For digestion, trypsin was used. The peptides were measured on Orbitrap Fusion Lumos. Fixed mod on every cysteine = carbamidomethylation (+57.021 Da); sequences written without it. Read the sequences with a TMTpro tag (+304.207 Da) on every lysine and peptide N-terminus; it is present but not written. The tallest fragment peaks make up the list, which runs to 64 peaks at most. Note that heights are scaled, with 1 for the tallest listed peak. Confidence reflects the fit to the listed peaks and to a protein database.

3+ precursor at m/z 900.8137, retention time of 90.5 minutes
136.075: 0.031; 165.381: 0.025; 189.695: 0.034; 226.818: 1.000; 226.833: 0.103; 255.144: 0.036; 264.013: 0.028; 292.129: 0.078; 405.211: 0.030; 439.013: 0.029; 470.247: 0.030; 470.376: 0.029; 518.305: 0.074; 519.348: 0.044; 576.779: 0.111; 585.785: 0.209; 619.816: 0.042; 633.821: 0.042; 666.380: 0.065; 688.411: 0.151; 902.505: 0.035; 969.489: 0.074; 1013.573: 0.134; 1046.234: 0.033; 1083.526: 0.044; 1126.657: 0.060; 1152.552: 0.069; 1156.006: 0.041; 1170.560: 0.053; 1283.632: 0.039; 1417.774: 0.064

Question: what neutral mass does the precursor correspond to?
2699.419 Da, obtained as 3 × (m/z − 1.00728).

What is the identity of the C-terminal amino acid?
It is arginine (R).

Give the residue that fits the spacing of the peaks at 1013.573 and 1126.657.
A residue mass of 113.084, that of leucine or isoleucine (L/I), matches the observed gap of 113.084.

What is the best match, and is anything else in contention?
1. LTM(ox)STDNSIYQLLPDAVVFPR - 0.99

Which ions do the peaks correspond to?
* 136.075 = immonium Y
* 255.144 = y2-17
* 405.211 = int(IYQ)
* 518.305 = y4
* 519.348 = b2
* 666.380 = b3
* 688.411 = y6
* 969.489 = b6
* 1013.573 = y9
* 1083.526 = b7
* 1126.657 = y10
* 1152.552 = b8-18
* 1170.560 = b8
* 1283.632 = b9
* 1417.774 = y12

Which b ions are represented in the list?
b2, b3, b6, b7, b8 and b9.

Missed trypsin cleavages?
Missed sites: 0.

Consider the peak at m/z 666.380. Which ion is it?
m/z 666.380: b3, the first 3 residues (LTM), charge 1+.

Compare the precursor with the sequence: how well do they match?
The error is +1.0 ppm, given a calculated m/z of 900.8128.